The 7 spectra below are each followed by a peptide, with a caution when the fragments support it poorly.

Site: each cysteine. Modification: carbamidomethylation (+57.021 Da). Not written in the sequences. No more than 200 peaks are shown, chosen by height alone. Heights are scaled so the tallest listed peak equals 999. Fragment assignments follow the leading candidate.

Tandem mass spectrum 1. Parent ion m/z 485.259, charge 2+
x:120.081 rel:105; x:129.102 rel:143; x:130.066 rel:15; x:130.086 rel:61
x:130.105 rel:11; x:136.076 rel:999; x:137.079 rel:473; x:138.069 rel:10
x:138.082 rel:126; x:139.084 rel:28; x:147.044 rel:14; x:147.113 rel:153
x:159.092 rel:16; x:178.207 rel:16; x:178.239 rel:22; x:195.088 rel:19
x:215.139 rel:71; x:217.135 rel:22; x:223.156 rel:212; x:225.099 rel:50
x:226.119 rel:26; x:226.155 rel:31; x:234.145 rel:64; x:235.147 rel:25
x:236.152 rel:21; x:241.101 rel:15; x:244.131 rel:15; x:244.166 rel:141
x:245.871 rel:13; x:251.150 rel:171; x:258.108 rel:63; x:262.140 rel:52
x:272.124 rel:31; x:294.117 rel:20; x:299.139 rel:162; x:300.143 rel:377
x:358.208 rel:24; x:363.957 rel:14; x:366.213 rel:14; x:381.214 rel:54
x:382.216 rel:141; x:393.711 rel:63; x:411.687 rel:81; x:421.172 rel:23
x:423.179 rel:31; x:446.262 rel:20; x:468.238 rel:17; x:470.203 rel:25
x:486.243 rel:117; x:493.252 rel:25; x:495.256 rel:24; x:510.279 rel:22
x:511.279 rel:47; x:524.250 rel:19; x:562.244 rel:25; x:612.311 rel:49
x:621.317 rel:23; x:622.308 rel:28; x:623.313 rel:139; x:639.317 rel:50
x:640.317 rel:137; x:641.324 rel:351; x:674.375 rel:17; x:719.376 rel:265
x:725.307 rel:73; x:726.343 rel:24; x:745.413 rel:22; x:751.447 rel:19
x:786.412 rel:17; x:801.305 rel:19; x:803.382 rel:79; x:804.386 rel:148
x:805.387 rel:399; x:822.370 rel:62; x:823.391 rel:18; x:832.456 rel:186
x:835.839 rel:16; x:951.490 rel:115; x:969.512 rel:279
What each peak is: 147.11 y1 +K, 244.17 y2 +P, 358.21 y3 +N, 719.38 y6 +FVD, 832.46 y7 +L, 251.15 b2 +HL, 612.31 b5 +FVD, 129.10 y1-H2O, 130.09 y1-NH3, 226.16 y2-H2O, 223.16 a2, 969.51 prec, 120.08 Imm-F, 130.11 y1-H2O 13C
Best match: HLFVDNPK
ID confidence: 65%

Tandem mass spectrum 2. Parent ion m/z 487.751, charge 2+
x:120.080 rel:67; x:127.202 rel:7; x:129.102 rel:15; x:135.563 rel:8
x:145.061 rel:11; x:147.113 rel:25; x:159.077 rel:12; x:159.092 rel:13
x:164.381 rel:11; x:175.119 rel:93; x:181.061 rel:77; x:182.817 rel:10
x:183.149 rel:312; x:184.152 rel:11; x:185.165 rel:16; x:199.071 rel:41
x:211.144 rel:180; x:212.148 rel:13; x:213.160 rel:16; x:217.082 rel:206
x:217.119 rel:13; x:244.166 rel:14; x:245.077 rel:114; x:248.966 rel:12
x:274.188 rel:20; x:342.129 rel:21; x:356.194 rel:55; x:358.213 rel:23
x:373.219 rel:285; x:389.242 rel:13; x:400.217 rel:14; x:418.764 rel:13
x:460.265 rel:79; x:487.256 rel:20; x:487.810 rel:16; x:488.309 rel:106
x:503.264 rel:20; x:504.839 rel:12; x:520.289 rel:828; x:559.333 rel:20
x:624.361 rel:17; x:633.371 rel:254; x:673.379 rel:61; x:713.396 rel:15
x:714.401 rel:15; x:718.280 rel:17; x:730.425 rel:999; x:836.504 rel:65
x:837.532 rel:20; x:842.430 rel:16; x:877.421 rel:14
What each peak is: 175.12 y1 +R, 373.22 y3 +PT, 520.29 y4 +F, 633.37 y5 +I, 730.43 y6 +P, 245.08 b2 +DE, 342.13 b3 +P, 356.19 y3-NH3, 503.26 y4-NH3, 713.40 y6-NH3, 217.08 a2, 183.15 PI-CO internal, 211.14 PI internal, 358.21 PIF internal, 487.26 EPIF internal, 120.08 Imm-F, 184.15 PI-CO internal 13C, 212.15 PI internal 13C
Best match: DEPIFPTR
ID confidence: 90%

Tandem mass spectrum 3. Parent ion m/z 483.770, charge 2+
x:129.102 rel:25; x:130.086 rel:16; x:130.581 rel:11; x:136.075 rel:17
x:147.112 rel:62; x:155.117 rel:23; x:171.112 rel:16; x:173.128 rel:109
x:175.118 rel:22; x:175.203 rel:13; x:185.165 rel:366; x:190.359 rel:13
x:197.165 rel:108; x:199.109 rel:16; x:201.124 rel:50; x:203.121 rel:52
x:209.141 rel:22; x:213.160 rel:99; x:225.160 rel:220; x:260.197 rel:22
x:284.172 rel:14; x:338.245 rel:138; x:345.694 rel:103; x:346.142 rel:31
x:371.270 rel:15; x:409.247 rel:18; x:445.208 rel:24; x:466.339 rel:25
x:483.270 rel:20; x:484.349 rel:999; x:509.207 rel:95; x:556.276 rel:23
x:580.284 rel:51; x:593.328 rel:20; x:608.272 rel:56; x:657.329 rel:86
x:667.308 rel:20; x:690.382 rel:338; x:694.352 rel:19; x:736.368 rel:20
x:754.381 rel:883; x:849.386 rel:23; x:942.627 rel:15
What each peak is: 147.11 y1 +K, 409.25 y3 +YV, 556.28 y4 +M(ox), 657.33 y5 +T, 754.38 y6 +P, 213.16 b2 +IV, 129.10 y1-H2O, 130.09 y1-NH3, 593.33 y5-CH4SO, 690.38 y6-CH4SO, 736.37 y6-H2O, 185.17 a2, 171.11 PT-CO internal, 199.11 PT internal, 346.14 PTM(ox) internal, 509.21 PTM(ox)Y internal, 608.27 PTM(ox)YV internal, 136.08 Imm-Y
Best match: IVPTM(ox)YVK
ID confidence: 90%

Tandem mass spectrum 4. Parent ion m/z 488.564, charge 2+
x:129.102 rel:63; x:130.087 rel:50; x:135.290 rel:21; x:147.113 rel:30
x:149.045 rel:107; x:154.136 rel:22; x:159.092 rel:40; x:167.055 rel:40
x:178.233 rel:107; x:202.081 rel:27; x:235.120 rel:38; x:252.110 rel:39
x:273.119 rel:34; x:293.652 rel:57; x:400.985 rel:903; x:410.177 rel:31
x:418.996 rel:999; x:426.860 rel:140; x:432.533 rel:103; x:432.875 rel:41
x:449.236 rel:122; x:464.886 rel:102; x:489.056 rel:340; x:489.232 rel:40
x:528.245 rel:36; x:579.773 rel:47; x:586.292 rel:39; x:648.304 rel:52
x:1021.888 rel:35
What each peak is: nothing assigned
Best match: no peptide assigned

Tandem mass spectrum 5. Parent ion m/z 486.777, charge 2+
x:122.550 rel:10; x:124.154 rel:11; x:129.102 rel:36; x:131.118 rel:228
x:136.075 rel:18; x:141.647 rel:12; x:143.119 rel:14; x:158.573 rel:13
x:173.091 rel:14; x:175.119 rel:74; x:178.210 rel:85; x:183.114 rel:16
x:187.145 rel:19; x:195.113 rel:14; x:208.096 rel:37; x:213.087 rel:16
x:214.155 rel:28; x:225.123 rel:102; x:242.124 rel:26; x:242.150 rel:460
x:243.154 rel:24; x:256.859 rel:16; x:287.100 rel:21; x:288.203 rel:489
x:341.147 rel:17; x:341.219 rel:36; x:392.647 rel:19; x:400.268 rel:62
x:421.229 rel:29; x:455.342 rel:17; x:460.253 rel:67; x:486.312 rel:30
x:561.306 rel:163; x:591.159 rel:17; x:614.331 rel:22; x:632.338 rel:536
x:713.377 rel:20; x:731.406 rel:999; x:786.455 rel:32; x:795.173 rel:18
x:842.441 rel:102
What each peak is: 175.12 y1 +R, 288.20 y2 +L, 460.25 y4 +GD, 561.31 y5 +T, 632.34 y6 +A, 731.41 y7 +V, 242.15 b2 +LQ, 341.22 b3 +V, 614.33 y6-H2O, 842.44 y8-NH3, 421.23 y8-H2O++, 225.12 b2-NH3, 214.16 a2, 173.09 AT internal, 243.15 b2 13C
Best match: LQVATGDLR
ID confidence: 98%

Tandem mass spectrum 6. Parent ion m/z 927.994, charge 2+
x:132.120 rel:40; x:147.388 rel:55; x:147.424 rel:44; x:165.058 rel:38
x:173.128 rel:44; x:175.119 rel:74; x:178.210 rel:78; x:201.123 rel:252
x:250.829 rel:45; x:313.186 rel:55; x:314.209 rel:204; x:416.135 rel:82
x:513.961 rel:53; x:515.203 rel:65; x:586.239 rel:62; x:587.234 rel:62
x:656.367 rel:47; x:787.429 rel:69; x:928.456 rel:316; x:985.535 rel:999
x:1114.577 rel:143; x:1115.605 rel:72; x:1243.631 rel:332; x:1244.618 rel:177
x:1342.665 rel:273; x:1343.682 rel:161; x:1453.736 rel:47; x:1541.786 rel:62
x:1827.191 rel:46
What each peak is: nothing assigned
Best match: no confident match

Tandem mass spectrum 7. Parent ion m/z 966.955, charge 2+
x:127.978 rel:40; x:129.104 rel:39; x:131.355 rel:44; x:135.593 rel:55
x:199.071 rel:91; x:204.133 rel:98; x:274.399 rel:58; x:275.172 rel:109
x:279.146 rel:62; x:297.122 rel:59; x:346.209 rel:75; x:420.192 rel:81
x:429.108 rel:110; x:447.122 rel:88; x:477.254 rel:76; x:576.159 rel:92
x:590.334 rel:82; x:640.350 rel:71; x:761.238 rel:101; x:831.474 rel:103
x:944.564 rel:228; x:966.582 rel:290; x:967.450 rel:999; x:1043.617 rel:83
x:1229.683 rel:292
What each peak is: nothing assigned
Best match: none found

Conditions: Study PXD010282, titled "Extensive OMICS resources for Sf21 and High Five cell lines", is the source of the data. The study covers Spodoptera frugiperda and Trichoplusia ni. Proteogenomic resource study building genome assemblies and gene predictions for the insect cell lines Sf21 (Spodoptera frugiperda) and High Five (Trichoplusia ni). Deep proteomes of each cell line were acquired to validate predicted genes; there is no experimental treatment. The enzyme used for digestion was trypsin. Note that fragments of known charge are reported as if singly charged.